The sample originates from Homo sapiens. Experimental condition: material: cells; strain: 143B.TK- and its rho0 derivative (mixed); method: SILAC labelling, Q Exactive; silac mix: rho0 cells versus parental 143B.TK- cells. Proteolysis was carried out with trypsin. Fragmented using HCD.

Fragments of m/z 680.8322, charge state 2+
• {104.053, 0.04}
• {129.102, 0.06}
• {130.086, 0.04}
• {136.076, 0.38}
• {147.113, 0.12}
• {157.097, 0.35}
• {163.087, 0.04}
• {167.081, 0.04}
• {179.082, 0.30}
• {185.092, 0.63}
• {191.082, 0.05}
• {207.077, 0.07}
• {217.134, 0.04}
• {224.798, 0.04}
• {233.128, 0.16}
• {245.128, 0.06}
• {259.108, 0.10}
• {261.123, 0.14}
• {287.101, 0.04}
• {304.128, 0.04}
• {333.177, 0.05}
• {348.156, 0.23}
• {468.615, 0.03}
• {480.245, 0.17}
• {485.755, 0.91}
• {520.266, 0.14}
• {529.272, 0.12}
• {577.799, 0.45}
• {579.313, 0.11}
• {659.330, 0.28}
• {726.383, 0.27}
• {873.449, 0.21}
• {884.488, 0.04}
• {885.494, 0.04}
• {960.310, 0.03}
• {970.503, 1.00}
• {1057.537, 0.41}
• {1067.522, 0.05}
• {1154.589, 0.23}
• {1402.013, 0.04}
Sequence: [Carbamyl]-YPSPFFVFGEK, 99%
Precursor mass error: -0.1 ppm | From protein: ATP-dependent RNA helicase A (DHX9, Q08211) | Position in protein: 1038-1048 | Measured neutral mass: 1359.650 Da | Order not shown by the fragments: G9-E10
Explained peaks: {"y8": 970.503, "y8^2+": 485.755, "int PS": 185.092, "y10^2+": 577.799, "y9": 1057.537, "imm Y": 136.076, "int PS-CO": 157.097, "a1": 179.082, "y6": 726.383, "y10": 1154.589, "y7": 873.449, "y4": 480.245, "y9-H2O^2+": 520.266, "y9^2+": 529.272, "y1": 147.113, "y5": 579.313, "b1": 207.077, "int PF": 245.128, "y1-H2O": 129.102, "y3": 333.177, "int PF-CO": 217.134, "int PS-H2O": 167.081, "b2": 304.128, "y1-NH3": 130.086}